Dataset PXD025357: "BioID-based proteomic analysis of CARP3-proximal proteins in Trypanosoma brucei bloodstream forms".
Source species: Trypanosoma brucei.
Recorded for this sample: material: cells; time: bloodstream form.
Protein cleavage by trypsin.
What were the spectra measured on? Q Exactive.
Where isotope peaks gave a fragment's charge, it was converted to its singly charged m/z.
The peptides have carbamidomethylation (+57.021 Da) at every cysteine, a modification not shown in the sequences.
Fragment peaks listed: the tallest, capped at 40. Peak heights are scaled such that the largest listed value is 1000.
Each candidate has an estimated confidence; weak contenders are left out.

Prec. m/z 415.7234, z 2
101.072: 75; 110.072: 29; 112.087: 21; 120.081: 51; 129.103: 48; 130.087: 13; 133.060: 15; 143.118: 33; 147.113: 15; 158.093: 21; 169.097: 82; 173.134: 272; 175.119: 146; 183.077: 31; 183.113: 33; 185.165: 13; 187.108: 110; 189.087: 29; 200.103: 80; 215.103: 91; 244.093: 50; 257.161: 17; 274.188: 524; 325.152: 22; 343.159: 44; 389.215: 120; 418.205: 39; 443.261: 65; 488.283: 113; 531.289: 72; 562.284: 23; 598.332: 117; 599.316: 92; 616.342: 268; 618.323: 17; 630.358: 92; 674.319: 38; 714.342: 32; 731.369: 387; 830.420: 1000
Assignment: VDQVDVR
Certainty: firm, 99%
Molecular formula: C34H59N11O13
Precursor error: +3.4 ppm
Bond coverage: 6 of 6
Interpreted peaks:
175.119 → y1
274.188 → y2
389.215 → y3
488.283 → y4
616.342 → y5
731.369 → y6
215.103 → b2
343.159 → b3
158.093 → y1-NH3
257.161 → y2-NH3
598.332 → y5-H2O
599.316 → y5-NH3
714.342 → y6-NH3
325.152 → b3-H2O
187.108 → a2
244.093 → int. DQ
101.072 → imm. Q
112.087 → imm. R-NH3